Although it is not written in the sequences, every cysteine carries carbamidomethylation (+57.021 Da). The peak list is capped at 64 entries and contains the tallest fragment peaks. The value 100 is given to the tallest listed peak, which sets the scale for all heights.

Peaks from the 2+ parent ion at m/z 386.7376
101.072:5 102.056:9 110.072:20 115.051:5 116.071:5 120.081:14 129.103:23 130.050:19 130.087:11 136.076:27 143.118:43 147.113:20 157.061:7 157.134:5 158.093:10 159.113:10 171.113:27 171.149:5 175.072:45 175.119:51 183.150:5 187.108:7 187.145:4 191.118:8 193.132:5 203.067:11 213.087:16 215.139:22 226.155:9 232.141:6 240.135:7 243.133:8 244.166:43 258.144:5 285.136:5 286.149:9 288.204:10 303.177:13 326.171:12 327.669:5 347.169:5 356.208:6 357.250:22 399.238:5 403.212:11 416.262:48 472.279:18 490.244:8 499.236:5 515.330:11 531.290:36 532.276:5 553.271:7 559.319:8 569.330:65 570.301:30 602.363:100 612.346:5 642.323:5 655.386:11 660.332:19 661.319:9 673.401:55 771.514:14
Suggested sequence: VASVLQR
Reliability: fairly confident, 90%
Matched intensity: 37%
Bonds covered: 6 of 6
Neutral mass: 771.461 Da
Residues the ladder does not order: none
Ions assigned: imm Q (101.07), a2 (143.12), y1-NH3 (158.09), b2 (171.11), y1 (175.12), b3-H2O (240.14), b3 (258.14), y2-NH3 (286.15), y2 (303.18), y3-NH3 (399.24), y3 (416.26), y4 (515.33), y5 (602.36), y6-H2O (655.39), y6 (673.40)

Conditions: This sample is of Trypanosoma brucei origin. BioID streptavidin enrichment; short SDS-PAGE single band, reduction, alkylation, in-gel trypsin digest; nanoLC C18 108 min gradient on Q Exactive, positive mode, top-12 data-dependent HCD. Recorded for this sample: material: cells; time: bloodstream form. Digestion protease: trypsin. The mass spectrometer was Q Exactive. The peak lists were processed by MaxQuant, which moves fragments of known charge to their 1+ m/z.